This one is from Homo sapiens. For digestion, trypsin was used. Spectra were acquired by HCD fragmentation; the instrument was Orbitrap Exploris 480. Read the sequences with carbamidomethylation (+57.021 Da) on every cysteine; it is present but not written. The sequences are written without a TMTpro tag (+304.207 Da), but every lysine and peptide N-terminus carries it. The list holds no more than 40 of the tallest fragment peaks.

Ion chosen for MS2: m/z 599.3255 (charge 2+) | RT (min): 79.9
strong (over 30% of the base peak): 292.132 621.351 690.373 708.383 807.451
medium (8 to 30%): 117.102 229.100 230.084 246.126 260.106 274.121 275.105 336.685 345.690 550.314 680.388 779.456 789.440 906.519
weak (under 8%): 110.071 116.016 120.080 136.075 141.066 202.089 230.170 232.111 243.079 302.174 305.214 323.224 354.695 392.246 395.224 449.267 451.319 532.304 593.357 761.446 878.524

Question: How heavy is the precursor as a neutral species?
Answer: Computed: 1196.636 Da. Method: (m/z − 1.00728) × 2.

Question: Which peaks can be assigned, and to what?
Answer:
292.132 y2
392.246 b1
449.267 b2
550.314 b3
621.351 b4
708.383 b5
807.451 b6
906.519 b7
274.121 y2-H2O
532.304 b3-H2O
690.373 b5-H2O
789.440 b6-H2O
593.357 a4
680.388 a5
779.456 a6
878.524 a7
232.111 int VC-CO
260.106 int VC
305.214 whole tag

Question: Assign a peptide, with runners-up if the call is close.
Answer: SGTASVVCL
How sure: 99%

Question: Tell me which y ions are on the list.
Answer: y2.

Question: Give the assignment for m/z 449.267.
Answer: m/z 449.267, ion b2, the first 2 residues (SG), charge 1+.

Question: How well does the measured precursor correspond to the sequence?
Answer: Calculated m/z: 599.3271; error: -2.6 ppm.

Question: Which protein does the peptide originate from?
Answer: Immunoglobulin kappa constant (IGKC, P01834), residues 20 to 28; number of other genes with the same peptide: 1.